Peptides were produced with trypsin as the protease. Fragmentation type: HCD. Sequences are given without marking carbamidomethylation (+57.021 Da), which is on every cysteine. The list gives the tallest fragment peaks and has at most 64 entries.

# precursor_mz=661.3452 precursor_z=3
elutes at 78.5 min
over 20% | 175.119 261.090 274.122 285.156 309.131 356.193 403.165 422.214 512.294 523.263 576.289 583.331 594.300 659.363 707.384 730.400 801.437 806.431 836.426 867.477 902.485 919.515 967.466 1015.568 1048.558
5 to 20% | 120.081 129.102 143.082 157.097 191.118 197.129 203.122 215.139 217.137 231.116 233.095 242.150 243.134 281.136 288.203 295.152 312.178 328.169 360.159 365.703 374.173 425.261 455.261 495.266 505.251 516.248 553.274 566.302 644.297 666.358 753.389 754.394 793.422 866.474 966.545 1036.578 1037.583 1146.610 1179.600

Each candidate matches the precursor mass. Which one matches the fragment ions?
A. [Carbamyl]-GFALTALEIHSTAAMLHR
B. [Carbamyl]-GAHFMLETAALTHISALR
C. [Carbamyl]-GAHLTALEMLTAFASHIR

Pick C, [Carbamyl]-GAHLTALEMLTAFASHIR. The counts of b and y ions that match are 3 for A, 3 for B and 18 for C.

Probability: 99%
Identified fragments: y1 (175.12); y2 (288.20); y3 (425.26); y4 (512.29); y5 (583.33); y6 (730.40); y6^2 (365.70); y7 (801.44); y8 (902.49); y9 (1015.57); y10 (1146.61); b3 (309.13); b4 (422.21); b5 (523.26); b6 (594.30); b7 (707.38); b8 (836.43); b9 (967.47); y4-NH3 (495.27); y5-NH3 (566.30); b5-H2O (505.25); b6-H2O (576.29); a3 (281.14); internal-LT-H2O (197.13); internal-LT (215.14); internal-EM-CO (233.10); internal-LE (243.13); internal-EM (261.09); internal-LEM (374.17); imm. F (120.08)